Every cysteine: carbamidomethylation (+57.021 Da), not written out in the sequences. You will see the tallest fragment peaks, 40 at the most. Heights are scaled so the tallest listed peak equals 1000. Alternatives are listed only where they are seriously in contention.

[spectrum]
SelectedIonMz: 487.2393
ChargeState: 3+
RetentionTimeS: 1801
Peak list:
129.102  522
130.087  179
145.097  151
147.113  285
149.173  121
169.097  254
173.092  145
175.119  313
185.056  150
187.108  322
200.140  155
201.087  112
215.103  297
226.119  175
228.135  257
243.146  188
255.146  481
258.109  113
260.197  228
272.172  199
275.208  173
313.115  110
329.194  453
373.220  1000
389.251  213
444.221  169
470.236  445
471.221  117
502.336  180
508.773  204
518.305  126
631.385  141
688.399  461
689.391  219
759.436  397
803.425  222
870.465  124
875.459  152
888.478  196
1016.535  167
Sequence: VDNN(+0.98)GAEAGEINKK (good, 85%) or VDN(+0.98)NGAEAGEINKK (speculative, 15%)
These differ only in where the modification sits.
Modifications: deamidation on N4
Matched intensity: 39%
Bond coverage: 9 of 13
Source protein: Fusobacterium outer membrane protein family (HMPREF0397_1154, D5RD69)
Position in protein: 638-651
Observed mass: 1458.696 Da
Order not fixed by the main ion series: V1-D2, N3-N4, G5-A6, G9-E10
Annotated peaks under the best match:
147.113  y1+
275.208  y2+
389.251  y3+
502.336  y4+
688.399  y6+
759.436  y7+
888.478  y8+
1016.535  y10+
508.773  y10++
215.103  b2+
129.102  y1-H2O+
130.087  y1-NH3+
870.465  y8-H2O+
187.108  a2+
258.109  internal GAE

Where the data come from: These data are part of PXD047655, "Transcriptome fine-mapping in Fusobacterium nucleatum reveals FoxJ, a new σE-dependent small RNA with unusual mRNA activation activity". The sample comes from Fusobacterium nucleatum subsp. nucleatum ATCC 23726. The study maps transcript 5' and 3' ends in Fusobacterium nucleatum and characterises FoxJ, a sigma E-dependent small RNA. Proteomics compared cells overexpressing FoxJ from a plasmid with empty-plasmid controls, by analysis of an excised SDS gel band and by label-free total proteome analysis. Sample details: strain: ATCC 23726; material: cells; genome: NZ_CP028109.1. The digesting enzyme was trypsin. The instrument in this experiment was Orbitrap Fusion; ions were fragmented by HCD.